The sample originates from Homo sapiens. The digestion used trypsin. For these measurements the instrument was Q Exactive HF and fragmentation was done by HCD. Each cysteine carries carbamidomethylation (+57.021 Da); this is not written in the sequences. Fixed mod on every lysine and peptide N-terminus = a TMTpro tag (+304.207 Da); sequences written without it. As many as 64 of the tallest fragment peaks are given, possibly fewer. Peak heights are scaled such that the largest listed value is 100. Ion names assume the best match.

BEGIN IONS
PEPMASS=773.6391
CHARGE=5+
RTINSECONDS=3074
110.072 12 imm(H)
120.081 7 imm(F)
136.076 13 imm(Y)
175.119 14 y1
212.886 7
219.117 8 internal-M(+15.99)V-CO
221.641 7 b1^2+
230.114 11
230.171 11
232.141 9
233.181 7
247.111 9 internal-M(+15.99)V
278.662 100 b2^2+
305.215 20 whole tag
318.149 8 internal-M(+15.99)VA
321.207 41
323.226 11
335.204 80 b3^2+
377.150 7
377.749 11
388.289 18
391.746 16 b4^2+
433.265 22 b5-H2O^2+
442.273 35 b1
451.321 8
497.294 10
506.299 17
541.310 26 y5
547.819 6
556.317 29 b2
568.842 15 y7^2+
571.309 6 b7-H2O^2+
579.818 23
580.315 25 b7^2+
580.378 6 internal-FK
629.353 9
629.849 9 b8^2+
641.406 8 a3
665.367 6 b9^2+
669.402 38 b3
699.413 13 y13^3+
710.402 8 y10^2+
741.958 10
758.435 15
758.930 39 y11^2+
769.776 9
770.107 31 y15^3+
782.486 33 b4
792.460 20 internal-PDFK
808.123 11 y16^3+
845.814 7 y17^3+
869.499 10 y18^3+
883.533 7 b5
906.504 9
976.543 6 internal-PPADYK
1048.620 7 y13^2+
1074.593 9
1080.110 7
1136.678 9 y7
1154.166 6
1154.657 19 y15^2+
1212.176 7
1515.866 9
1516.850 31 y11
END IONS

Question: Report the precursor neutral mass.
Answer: Result 3863.159 Da; calc: (m/z − 1.00728) × 5.

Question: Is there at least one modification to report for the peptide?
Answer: Yes. Modification list: oxidation on M7.

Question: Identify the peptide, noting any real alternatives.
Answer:
  HNLITEM(+15.99)VALNPDFKPPADYKPPATR (prob. 0.90)

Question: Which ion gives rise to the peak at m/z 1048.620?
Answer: For m/z 1048.620, the assignment is y13^2+: the last 13 residues (FKPPADYKPPATR), charge 2+.